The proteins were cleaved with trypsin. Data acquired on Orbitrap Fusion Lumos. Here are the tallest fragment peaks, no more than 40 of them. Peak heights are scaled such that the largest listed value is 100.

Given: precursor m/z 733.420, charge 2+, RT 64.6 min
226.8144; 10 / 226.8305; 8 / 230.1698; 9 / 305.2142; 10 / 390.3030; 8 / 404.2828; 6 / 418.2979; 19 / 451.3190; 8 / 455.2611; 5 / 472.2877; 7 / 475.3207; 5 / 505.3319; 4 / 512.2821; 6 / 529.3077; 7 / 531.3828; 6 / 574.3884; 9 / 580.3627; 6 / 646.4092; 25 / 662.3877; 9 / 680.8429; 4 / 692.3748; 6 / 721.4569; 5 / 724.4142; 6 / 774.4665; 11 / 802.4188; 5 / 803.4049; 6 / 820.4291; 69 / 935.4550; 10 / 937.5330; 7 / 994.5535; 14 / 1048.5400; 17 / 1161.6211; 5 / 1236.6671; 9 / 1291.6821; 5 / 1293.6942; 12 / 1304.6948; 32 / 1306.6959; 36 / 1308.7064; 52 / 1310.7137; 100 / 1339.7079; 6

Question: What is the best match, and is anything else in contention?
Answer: [TMTpro]-LIDQYGPISR - 0.99

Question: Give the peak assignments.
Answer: 305.2142 intact tag, 390.3030 a1, 418.2979 b1, 455.2611 y4-NH3, 472.2877 y4, 512.2821 y5-NH3, 529.3077 y5, 531.3828 b2, 646.4092 b3, 692.3748 y6, 724.4142 parent-H2O²⁺, 774.4665 b4, 802.4188 y7-H2O, 803.4049 y7-NH3, 820.4291 y7, 935.4550 y8, 937.5330 b5, 994.5535 b6, 1048.5400 y9

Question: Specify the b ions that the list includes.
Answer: b1, b2, b3, b4, b5 and b6.

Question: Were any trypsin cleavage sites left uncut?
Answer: The peptide contains none.